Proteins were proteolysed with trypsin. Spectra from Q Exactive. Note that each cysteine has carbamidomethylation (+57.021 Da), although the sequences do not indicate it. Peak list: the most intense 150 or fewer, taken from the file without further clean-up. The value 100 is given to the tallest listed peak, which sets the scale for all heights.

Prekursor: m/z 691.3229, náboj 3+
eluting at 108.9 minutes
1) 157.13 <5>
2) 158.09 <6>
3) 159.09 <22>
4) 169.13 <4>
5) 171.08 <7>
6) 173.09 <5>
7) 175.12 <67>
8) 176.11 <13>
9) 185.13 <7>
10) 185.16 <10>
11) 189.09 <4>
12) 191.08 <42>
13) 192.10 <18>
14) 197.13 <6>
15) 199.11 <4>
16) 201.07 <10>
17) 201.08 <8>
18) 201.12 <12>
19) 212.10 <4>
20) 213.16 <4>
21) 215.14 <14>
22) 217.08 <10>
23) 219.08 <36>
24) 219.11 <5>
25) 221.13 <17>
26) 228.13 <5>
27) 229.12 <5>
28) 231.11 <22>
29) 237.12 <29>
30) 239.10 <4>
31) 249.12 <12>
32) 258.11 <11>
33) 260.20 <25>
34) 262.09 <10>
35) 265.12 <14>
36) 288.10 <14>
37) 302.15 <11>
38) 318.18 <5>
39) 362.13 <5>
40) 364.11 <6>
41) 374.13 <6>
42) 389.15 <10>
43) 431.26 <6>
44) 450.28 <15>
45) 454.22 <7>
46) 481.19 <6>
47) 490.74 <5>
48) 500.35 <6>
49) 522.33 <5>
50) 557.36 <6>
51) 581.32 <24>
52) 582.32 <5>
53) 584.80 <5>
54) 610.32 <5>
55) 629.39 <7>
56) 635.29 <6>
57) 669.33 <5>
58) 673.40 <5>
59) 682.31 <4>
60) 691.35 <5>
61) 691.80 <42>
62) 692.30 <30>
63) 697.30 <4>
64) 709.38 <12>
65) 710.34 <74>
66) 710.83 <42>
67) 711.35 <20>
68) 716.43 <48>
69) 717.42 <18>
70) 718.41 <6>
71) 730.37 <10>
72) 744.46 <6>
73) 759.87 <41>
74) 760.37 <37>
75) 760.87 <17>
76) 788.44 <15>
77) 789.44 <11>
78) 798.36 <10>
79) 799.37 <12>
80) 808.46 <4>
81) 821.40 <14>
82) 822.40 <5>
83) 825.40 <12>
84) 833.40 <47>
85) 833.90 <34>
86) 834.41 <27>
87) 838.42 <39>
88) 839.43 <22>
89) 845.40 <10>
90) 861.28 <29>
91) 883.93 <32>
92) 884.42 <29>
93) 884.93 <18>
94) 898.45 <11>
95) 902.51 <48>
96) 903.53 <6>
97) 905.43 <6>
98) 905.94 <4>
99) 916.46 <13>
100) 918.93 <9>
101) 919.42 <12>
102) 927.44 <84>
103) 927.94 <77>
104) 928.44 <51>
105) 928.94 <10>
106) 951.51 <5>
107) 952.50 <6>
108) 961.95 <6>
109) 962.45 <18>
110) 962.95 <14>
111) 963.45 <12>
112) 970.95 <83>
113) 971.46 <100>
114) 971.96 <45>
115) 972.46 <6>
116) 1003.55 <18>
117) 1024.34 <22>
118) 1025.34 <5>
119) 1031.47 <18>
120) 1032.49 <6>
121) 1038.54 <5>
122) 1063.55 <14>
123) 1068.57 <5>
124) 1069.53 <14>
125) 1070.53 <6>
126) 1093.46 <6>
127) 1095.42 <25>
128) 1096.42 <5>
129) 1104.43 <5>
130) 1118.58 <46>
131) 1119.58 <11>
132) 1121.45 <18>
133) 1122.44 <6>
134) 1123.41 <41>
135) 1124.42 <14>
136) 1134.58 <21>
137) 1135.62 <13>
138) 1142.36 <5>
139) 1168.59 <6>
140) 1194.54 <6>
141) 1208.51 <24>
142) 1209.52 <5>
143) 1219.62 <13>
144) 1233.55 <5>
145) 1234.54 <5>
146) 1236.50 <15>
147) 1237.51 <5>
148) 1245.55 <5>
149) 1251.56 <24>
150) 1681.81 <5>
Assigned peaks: no assignments
Candidate: unidentified
Neutral mass: 2070.947 Da